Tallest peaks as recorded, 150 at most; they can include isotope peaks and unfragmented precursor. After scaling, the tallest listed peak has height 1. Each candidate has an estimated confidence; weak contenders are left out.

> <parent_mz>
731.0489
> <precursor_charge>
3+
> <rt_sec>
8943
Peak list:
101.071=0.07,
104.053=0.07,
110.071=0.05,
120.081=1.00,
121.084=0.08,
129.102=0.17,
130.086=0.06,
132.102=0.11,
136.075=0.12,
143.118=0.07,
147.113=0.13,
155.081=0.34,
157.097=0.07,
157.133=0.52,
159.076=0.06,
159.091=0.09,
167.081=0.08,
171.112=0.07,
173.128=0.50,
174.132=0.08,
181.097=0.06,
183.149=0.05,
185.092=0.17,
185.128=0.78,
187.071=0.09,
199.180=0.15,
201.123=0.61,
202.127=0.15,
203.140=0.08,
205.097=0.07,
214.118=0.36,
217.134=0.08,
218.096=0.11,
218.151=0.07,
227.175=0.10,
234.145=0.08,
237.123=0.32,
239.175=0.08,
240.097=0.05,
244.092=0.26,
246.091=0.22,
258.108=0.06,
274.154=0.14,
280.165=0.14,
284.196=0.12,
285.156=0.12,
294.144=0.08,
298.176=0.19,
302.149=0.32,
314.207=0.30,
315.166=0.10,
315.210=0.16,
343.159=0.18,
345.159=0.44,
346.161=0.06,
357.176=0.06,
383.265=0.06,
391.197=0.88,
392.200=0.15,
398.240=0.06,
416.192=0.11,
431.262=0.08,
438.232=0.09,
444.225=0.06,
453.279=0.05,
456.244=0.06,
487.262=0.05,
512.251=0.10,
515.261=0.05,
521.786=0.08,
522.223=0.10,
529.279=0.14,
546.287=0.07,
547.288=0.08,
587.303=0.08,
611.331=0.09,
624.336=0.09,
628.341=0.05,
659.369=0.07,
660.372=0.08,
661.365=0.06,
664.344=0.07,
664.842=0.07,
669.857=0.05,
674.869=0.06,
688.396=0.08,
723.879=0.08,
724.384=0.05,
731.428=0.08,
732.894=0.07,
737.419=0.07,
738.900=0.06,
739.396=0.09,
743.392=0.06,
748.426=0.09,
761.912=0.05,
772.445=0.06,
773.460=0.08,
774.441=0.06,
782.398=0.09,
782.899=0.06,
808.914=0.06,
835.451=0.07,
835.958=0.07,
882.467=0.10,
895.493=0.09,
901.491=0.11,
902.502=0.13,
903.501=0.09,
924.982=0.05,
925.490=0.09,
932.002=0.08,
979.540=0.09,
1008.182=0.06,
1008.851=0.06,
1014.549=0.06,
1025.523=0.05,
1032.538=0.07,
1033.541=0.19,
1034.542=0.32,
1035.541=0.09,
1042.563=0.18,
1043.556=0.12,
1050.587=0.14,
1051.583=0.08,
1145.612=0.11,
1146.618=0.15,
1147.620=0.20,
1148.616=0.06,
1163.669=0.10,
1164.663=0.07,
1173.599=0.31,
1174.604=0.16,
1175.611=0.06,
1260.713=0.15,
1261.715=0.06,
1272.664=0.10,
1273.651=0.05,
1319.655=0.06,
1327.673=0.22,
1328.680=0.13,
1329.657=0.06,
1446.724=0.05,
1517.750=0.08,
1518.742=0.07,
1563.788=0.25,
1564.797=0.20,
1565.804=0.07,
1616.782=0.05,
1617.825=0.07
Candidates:
- LAVNMVPFPRLHFFMPGFA: near certain, 99%
PTMs: none; Formula: C107H155N25O21S2; Calculated monoisotopic mass: 2190.1271 Da; Share of listed intensity explained: 33%; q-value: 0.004
Ions assigned: y2+ (237.123), y3+ (294.144), y4+ (391.197), y13+ (1563.788), y13++ (782.398), b2+ (185.128), b3+ (284.196), b4+ (398.240), b5+ (529.279), b6+ (628.341), b13++ (761.912), b14++ (835.451), b5-NH3+ (512.251), a2+ (157.133), int(AVN) (285.156), int(PGF) (302.149), int(VNM) (345.159), int(AVNM) (416.192), int(VNMV) (444.225), int(PFPRLH) (748.426), imm M (104.053), imm H (110.071), imm F (120.081), imm F isotope (121.084), int(VNM) isotope (346.161), y4+ isotope (392.200), y13++ isotope (782.899), b14++ isotope (835.958), y13+ isotope (1564.797), y13+ 2nd isotope (1565.804)

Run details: The specimen is from Homo sapiens. Sample conditions: material: brain; extract: sarkosyl-insoluble fraction; method: label-free LC-MS/MS, Q Exactive Plus. Enzyme: trypsin. Ion dissociation was performed by HCD.